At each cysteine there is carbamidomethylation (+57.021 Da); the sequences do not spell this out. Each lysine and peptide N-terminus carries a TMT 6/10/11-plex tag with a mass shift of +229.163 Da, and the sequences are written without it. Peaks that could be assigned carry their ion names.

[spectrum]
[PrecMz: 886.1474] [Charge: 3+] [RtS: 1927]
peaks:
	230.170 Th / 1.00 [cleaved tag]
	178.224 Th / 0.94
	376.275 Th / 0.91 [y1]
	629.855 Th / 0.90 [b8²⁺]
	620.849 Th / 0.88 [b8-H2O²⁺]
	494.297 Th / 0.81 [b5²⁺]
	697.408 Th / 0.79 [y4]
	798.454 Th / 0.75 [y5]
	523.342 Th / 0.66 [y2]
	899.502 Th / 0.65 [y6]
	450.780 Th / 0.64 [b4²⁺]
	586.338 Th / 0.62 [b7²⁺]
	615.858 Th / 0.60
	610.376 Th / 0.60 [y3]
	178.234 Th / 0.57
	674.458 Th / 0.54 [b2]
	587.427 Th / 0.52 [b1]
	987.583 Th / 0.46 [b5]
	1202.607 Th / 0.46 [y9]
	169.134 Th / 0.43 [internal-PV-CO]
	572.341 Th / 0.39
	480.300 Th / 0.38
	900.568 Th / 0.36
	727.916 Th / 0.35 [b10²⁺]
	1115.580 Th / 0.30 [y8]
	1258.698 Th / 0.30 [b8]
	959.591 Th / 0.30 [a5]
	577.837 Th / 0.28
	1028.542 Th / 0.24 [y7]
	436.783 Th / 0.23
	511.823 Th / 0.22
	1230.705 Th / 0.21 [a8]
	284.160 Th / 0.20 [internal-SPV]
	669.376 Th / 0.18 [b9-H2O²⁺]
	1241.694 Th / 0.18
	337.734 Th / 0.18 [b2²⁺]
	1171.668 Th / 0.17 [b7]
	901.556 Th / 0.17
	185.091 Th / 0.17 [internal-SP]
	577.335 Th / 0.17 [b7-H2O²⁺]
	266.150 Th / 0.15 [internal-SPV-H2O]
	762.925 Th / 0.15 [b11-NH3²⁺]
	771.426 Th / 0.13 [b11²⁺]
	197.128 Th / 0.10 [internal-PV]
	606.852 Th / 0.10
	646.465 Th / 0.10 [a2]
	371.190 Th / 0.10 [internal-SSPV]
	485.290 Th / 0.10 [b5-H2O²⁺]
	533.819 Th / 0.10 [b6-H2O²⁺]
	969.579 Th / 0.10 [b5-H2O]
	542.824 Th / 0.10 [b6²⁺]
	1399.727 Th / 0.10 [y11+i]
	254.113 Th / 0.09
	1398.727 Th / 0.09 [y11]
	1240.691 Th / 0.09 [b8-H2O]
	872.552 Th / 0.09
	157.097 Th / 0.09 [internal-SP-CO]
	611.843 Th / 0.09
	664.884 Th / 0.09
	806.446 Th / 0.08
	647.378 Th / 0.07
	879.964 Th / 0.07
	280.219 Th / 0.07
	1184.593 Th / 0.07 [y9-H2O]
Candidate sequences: {"KSPESPSSPVSSETTSSFK": "99%"}
Intensity explained: 76%
Bonds covered: 16 of 18
Protein: A-kinase anchor protein 12 (Akap12, Q5QD51)
Residues: 267-285
Observed mass: 2655.420 Da
Specificity: one end was not made by the enzyme
Order taken from the database: P3-E4, P9-V10

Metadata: Source species: Rattus norvegicus. Cleavage enzyme: trypsin. The instrument was Q Exactive, and the fragmentation method was HCD.